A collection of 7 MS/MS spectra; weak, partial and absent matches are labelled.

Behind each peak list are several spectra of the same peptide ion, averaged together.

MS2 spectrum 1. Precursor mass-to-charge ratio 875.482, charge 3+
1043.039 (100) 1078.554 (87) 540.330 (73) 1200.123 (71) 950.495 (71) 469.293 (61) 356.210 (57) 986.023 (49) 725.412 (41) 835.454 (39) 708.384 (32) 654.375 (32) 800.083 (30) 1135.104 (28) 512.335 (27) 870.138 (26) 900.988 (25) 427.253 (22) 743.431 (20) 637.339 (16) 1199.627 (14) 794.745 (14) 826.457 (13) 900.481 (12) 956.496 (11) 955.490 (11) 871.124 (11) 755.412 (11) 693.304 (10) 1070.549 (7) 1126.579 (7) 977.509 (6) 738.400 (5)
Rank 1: LLELANATEPTVLDKLC(cam)AALNINK (confidence 90%)
Marked peaks:
1043.039 (100) [y19(2+)] 1078.554 (87) [y20(2+)] 540.330 (73) [b5] 1200.123 (71) [unknown] 950.495 (71) [y17(2+)] 469.293 (61) [b4] 356.210 (57) [b3] 986.023 (49) [y18(2+)] 725.412 (41) [b7] 835.454 (39) [y15(2+)] 708.384 (32) [b7-NH3] 654.375 (32) [b6] 800.083 (30) [y22(3+)] 1135.104 (28) [y21(2+)] 512.335 (27) [a5] 870.138 (26) [unknown] 900.988 (25) [unknown] 427.253 (22) [LELA internal] 743.431 (20) [y7] 637.339 (16) [b6-NH3] 1199.627 (14) [y22(2+)] 794.745 (14) [unknown] 826.457 (13) [b8] 900.481 (12) [unknown] 956.496 (11) [b9 isotope] 955.490 (11) [b9] 871.124 (11) [unknown] 755.412 (11) [unknown] 693.304 (10) [unknown] 1070.549 (7) [unknown] 1126.579 (7) [y21-NH3(2+)] 977.509 (6) [y18-NH3(2+)] 738.400 (5) [unknown]

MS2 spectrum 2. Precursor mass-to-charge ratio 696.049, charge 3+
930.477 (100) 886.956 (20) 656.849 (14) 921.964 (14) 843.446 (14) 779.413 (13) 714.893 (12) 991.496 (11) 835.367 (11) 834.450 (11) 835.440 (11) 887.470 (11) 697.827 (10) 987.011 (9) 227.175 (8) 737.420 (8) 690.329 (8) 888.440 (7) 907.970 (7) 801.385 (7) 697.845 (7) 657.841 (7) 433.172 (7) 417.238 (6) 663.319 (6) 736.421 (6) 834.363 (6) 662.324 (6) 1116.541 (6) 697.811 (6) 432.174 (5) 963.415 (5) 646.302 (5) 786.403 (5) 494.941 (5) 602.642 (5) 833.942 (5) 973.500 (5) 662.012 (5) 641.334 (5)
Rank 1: LISSQELEFFRPHIEIK (confidence 90%)
Marked peaks:
930.477 (100) [y15(2+)] 886.956 (20) [y14(2+)] 656.849 (14) [unknown] 921.964 (14) [y15-NH3(2+)] 843.446 (14) [y13(2+)] 779.413 (13) [y12(2+)] 714.893 (12) [y11(2+)] 991.496 (11) [unknown] 835.367 (11) [unknown] 834.450 (11) [y13-H2O(2+)] 835.440 (11) [unknown] 887.470 (11) [y14(2+) isotope] 697.827 (10) [unknown] 987.011 (9) [y16(2+)] 227.175 (8) [b2] 737.420 (8) [unknown] 690.329 (8) [unknown] 888.440 (7) [unknown] 907.970 (7) [unknown] 801.385 (7) [unknown] 697.845 (7) [unknown] 657.841 (7) [unknown] 433.172 (7) [unknown] 417.238 (6) [unknown] 663.319 (6) [unknown] 736.421 (6) [y6] 834.363 (6) [unknown] 662.324 (6) [unknown] 1116.541 (6) [unknown] 697.811 (6) [unknown] 432.174 (5) [unknown] 963.415 (5) [unknown] 646.302 (5) [unknown] 786.403 (5) [unknown] 494.941 (5) [unknown] 602.642 (5) [unknown] 833.942 (5) [unknown] 973.500 (5) [unknown] 662.012 (5) [unknown] 641.334 (5) [unknown]

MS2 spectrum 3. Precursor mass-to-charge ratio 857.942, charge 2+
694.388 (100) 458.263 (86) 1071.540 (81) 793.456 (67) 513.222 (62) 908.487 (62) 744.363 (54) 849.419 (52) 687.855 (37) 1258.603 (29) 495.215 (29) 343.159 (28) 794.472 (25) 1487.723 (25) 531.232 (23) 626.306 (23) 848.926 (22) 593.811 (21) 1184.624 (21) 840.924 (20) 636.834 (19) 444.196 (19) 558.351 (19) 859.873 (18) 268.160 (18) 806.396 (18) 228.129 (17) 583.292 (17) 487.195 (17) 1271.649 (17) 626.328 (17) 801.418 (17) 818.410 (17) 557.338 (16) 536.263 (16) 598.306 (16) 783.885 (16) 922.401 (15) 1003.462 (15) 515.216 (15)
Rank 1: NIDTSLYDVHVVSPR (confidence 99%)
Marked peaks:
694.388 (100) [y6] 458.263 (86) [y4] 1071.540 (81) [y9] 793.456 (67) [y7] 513.222 (62) [b5-H2O] 908.487 (62) [y8] 744.363 (54) [y13(2+)] 849.419 (52) [prec-NH3(2+)] 687.855 (37) [unknown] 1258.603 (29) [unknown] 495.215 (29) [unknown] 343.159 (28) [b3] 794.472 (25) [y7 isotope] 1487.723 (25) [y13] 531.232 (23) [b5] 626.306 (23) [b6-H2O] 848.926 (22) [prec-H2O(2+)] 593.811 (21) [unknown] 1184.624 (21) [y10] 840.924 (20) [unknown] 636.834 (19) [unknown] 444.196 (19) [b4] 558.351 (19) [unknown] 859.873 (18) [unknown] 268.160 (18) [unknown] 806.396 (18) [unknown] 228.129 (17) [b2] 583.292 (17) [unknown] 487.195 (17) [unknown] 1271.649 (17) [y11] 626.328 (17) [unknown] 801.418 (17) [unknown] 818.410 (17) [unknown] 557.338 (16) [y5] 536.263 (16) [y9(2+)] 598.306 (16) [unknown] 783.885 (16) [unknown] 922.401 (15) [b8] 1003.462 (15) [b9-H2O] 515.216 (15) [YDVH internal]

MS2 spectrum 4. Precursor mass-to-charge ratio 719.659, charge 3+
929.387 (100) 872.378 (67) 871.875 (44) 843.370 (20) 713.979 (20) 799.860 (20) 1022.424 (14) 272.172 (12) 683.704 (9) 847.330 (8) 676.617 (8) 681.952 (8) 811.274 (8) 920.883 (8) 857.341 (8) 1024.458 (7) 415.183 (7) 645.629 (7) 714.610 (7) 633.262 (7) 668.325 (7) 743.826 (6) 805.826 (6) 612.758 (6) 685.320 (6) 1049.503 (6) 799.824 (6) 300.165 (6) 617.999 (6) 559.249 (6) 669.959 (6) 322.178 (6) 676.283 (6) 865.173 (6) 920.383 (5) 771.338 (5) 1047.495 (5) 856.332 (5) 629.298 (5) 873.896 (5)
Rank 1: LWDGSGGN(deam)NHAIEHYEQTK (confidence 80%) or LWDGSGGNN(deam)HAIEHYEQTK (confidence 15%)
Positional isomers that this scan does not fully resolve.
Marked peaks (best match):
929.387 (100) [y17(2+)] 872.378 (67) [y16(2+) isotope] 871.875 (44) [y16(2+)] 843.370 (20) [y15(2+)] 713.979 (20) [prec-NH3(3+)] 799.860 (20) [y14(2+)] 1022.424 (14) [y18(2+)] 272.172 (12) [a2] 683.704 (9) [unknown] 847.330 (8) [unknown] 676.617 (8) [unknown] 681.952 (8) [y18(3+)] 811.274 (8) [unknown] 920.883 (8) [y17-NH3(2+)] 857.341 (8) [unknown] 1024.458 (7) [unknown] 415.183 (7) [b3] 645.629 (7) [unknown] 714.610 (7) [unknown] 633.262 (7) [unknown] 668.325 (7) [y5] 743.826 (6) [unknown] 805.826 (6) [unknown] 612.758 (6) [unknown] 685.320 (6) [y11(2+)] 1049.503 (6) [unknown] 799.824 (6) [unknown] 300.165 (6) [b2] 617.999 (6) [unknown] 559.249 (6) [b5] 669.959 (6) [unknown] 322.178 (6) [HAI internal] 676.283 (6) [unknown] 865.173 (6) [unknown] 920.383 (5) [y17-H2O(2+)] 771.338 (5) [y13(2+)] 1047.495 (5) [y8] 856.332 (5) [unknown] 629.298 (5) [unknown] 873.896 (5) [unknown]

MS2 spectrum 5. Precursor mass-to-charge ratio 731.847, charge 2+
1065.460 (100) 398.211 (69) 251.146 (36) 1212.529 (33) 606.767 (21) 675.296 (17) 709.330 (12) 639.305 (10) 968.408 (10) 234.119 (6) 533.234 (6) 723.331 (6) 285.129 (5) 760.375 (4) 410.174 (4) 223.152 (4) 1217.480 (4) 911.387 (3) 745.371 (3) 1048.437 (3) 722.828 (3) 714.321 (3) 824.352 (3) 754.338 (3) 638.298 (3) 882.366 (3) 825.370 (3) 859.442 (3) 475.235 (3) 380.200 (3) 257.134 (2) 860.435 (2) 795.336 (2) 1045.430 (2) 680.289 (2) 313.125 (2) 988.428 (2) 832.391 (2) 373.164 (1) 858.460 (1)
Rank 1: LHFPGSDAYWNR (confidence 99%)
Marked peaks:
1065.460 (100) [y9] 398.211 (69) [b3] 251.146 (36) [b2] 1212.529 (33) [y10] 606.767 (21) [y10(2+)] 675.296 (17) [y11(2+)] 709.330 (12) [y5] 639.305 (10) [b6] 968.408 (10) [y8] 234.119 (6) [unknown] 533.234 (6) [y9(2+)] 723.331 (6) [prec-NH3(2+)] 285.129 (5) [HF internal] 760.375 (4) [unknown] 410.174 (4) [unknown] 223.152 (4) [a2] 1217.480 (4) [unknown] 911.387 (3) [y7] 745.371 (3) [unknown] 1048.437 (3) [y9-NH3] 722.828 (3) [prec-H2O(2+)] 714.321 (3) [unknown] 824.352 (3) [y6] 754.338 (3) [b7] 638.298 (3) [y4] 882.366 (3) [unknown] 825.370 (3) [b8] 859.442 (3) [unknown] 475.235 (3) [y3] 380.200 (3) [b3-H2O] 257.134 (2) [HF-CO internal] 860.435 (2) [unknown] 795.336 (2) [unknown] 1045.430 (2) [unknown] 680.289 (2) [unknown] 313.125 (2) [unknown] 988.428 (2) [b9] 832.391 (2) [unknown] 373.164 (1) [unknown] 858.460 (1) [unknown]

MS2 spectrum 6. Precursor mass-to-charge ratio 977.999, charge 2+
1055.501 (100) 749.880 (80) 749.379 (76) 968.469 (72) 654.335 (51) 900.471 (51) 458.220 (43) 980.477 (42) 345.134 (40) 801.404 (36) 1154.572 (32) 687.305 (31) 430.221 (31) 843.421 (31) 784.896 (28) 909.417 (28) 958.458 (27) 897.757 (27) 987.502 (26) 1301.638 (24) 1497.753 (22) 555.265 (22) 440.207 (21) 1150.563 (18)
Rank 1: LSADAPVFVSPAIDYYAR (confidence 90%)
Marked peaks:
1055.501 (100) [y9] 749.880 (80) [y13(2+) isotope] 749.379 (76) [y13(2+)] 968.469 (72) [y8] 654.335 (51) [b7] 900.471 (51) [b9] 458.220 (43) [b5] 980.477 (42) [unknown] 345.134 (40) [SADA internal] 801.404 (36) [b8] 1154.572 (32) [y10] 687.305 (31) [y5] 430.221 (31) [a5] 843.421 (31) [unknown] 784.896 (28) [y14(2+)] 909.417 (28) [unknown] 958.458 (27) [unknown] 897.757 (27) [unknown] 987.502 (26) [b10] 1301.638 (24) [y11] 1497.753 (22) [y13] 555.265 (22) [b6] 440.207 (21) [b5-H2O] 1150.563 (18) [unknown]

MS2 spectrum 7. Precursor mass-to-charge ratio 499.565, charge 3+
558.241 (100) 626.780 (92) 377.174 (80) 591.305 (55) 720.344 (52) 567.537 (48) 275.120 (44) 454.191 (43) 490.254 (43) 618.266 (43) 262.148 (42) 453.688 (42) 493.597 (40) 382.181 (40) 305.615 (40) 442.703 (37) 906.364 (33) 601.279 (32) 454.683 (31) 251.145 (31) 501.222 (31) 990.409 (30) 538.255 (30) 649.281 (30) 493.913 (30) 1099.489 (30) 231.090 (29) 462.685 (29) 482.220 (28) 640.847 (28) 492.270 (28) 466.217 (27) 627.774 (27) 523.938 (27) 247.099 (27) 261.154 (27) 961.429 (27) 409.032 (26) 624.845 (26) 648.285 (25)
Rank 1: MLHHEEETIDSR (confidence 99%)
Marked peaks:
558.241 (100) [y9(2+)] 626.780 (92) [y10(2+)] 377.174 (80) [y3] 591.305 (55) [y5] 720.344 (52) [y6] 567.537 (48) [unknown] 275.120 (44) [HH internal] 454.191 (43) [b7(2+) isotope] 490.254 (43) [y4] 618.266 (43) [b10(2+)] 262.148 (42) [y2] 453.688 (42) [b7(2+)] 493.597 (40) [unknown] 382.181 (40) [b3] 305.615 (40) [unknown] 442.703 (37) [unknown] 906.364 (33) [b7] 601.279 (32) [unknown] 454.683 (31) [unknown] 251.145 (31) [LH internal] 501.222 (31) [unknown] 990.409 (30) [unknown] 538.255 (30) [unknown] 649.281 (30) [unknown] 493.913 (30) [unknown] 1099.489 (30) [unknown] 231.090 (29) [ET internal] 462.685 (29) [unknown] 482.220 (28) [unknown] 640.847 (28) [unknown] 492.270 (28) [unknown] 466.217 (27) [unknown] 627.774 (27) [unknown] 523.938 (27) [unknown] 247.099 (27) [unknown] 261.154 (27) [unknown] 961.429 (27) [unknown] 409.032 (26) [unknown] 624.845 (26) [unknown] 648.285 (25) [b5]

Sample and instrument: Species sampled: Zea mays. The data were collected using CID fragmentation.